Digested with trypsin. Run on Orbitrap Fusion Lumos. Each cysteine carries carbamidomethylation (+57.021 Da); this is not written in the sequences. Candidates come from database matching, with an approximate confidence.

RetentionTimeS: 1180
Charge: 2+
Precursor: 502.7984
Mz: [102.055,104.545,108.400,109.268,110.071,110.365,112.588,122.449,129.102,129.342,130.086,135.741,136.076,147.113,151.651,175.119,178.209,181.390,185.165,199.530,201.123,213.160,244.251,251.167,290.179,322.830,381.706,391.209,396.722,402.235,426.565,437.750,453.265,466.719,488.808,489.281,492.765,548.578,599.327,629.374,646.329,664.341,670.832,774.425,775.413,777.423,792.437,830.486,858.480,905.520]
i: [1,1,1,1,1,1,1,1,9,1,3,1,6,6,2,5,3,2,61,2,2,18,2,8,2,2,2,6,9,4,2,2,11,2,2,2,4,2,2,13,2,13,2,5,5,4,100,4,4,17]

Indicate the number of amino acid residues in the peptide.
The peptide is 9 residues long.

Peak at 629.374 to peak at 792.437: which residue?
The gap comes to 163.063. The residue that fits is tyrosine (Y), residue mass 163.063.

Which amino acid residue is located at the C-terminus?
K = lysine.

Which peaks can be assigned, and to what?
147.113 [y1], 402.235 [y4], 629.374 [y6], 792.437 [y7], 396.722 [y7++], 905.520 [y8], 453.265 [y8++], 213.160 [b2], 858.480 [b8], 129.102 [y1-H2O], 130.086 [y1-NH3], 201.123 [y2-NH3], 774.425 [y7-H2O], 775.413 [y7-NH3], 185.165 [a2], 830.486 [a8], 391.209 [int. YAR], 136.076 [immonium Y]

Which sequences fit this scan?
- VIYARPSAK (0.99)

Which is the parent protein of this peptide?
DUF2911 domain-containing protein (Fjoh_4199, A5FC63), residues 57 to 65.